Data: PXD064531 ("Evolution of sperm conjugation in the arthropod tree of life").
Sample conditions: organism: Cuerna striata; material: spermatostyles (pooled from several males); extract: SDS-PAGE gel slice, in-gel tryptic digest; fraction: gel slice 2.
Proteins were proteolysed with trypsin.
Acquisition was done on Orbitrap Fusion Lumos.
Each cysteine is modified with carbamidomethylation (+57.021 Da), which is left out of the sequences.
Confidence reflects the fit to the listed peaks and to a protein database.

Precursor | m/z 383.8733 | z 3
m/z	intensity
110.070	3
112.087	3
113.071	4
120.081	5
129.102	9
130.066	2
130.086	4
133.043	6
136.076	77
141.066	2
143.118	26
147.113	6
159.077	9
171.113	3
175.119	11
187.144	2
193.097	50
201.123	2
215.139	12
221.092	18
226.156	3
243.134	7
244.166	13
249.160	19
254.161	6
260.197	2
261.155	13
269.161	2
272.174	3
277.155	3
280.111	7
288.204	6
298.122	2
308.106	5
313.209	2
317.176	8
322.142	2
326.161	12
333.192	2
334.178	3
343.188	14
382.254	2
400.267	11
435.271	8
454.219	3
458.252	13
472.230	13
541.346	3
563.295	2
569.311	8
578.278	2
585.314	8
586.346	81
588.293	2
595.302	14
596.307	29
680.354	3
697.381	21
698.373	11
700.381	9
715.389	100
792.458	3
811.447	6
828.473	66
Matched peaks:
mz,ion
112.087,imm R-NH3
129.102,y1-H2O
130.086,y1-NH3
136.076,imm Y
141.066,b2-H2O
147.113,y1
159.077,b2
193.097,internal-GY-CO
215.139,internal-LE-CO
221.092,internal-GY
226.156,y2-H2O
243.134,internal-LE
244.166,y2
249.160,internal-YL-CO
254.161,internal-RP
277.155,internal-YL
322.142,b3
334.178,internal-GYL
343.188,internal-WR
382.254,y3-H2O
400.267,y3
454.219,internal-EWR-H2O
472.230,internal-EWR
585.314,internal-LEWR
586.346,y4
697.381,y5-H2O
715.389,y5
811.447,y6-NH3
828.473,y6
Top hit: TGYLEWRPK (0.99)
PTMs: none
Formula: C54H80N14O14
Calculated monoisotopic mass: 1148.5978 Da
Mass error: +0.2 ppm
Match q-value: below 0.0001
From protein: Uncharacterized protein (g.33079, A0A1B6FCI9)